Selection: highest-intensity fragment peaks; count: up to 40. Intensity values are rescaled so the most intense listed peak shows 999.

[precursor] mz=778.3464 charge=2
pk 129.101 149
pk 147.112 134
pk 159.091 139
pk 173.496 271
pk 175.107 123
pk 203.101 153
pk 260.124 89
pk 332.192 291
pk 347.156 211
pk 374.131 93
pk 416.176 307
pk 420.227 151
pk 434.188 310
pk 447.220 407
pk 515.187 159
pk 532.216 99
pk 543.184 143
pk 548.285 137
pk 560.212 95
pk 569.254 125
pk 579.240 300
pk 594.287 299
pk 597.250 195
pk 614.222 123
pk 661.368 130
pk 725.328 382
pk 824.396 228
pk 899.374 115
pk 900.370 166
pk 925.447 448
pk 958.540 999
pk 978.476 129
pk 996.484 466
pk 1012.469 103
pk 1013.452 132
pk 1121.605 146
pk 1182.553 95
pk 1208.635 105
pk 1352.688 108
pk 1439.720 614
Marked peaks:
* 996.48 = y9
* 925.45 = y8
* 447.22 = y4
* 725.33 = y6
* 594.29 = y5
* 332.19 = y3
* 824.40 = y7
* 129.10 = y1-H2O
* 543.18 = b5-NH3
* 159.09 = immonium W
* 147.11 = y1
* 978.48 = y9-H2O
* 614.22 = b6-NH3
* 532.22 = a5
* 560.21 = b5
* 1182.55 = y10
* 374.13 = b4
Best candidate: GSDNWATVMFN(deam)GQK
Certainty: 0.99
Runners-up: n/a
Chemical formula: C67H98N18O23S | Explained intensity: 42% | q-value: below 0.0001 | Source protein: Neutrophil cytosol factor 2 (Ncf2, O70145) | Residues: 273-286 | Organism: Mus musculus | Measured neutral mass: 1554.678 Da | Order not shown by the fragments: G1-N4, G12-Q13

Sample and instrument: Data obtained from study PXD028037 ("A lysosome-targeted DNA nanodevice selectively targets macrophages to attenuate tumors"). This one is from Mus musculus. The protein sample was treated with trypsin for digestion. Fragmentation was carried out by HCD, with Orbitrap Fusion Lumos as the instrument.